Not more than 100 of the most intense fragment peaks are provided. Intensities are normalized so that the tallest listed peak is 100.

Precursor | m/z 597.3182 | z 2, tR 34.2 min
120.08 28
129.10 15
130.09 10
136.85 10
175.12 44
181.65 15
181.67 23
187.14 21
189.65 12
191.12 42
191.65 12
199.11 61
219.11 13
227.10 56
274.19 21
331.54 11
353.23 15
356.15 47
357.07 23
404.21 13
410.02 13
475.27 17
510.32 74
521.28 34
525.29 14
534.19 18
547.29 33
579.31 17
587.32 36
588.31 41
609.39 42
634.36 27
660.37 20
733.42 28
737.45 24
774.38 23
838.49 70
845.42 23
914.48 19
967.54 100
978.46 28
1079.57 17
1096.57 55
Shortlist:
1. PEETQVHVVR (confidence 0.99)
Mods: none | Elemental formula: C51H84N16O17 | Monoisotopic mass: 1192.6200 Da | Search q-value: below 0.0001 | Organism: Mycobacterium tuberculosis | Precursor neutral mass: 1192.622 Da
Peak assignments:
- y1, 175.12
- a2, 199.11
- b2, 227.10
- y2, 274.19
- b3, 356.15
- y8-H2O^2, 475.27
- y4, 510.32
- parent-H2O^2, 588.31
- y5, 609.39
- y6, 737.45
- y7, 838.49
- y8, 967.54
- y9, 1096.57

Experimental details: Taxonomy: Mycobacterium tuberculosis H37Rv. The protein sample was treated with trypsin for digestion. The instrument used was Orbitrap Eclipse.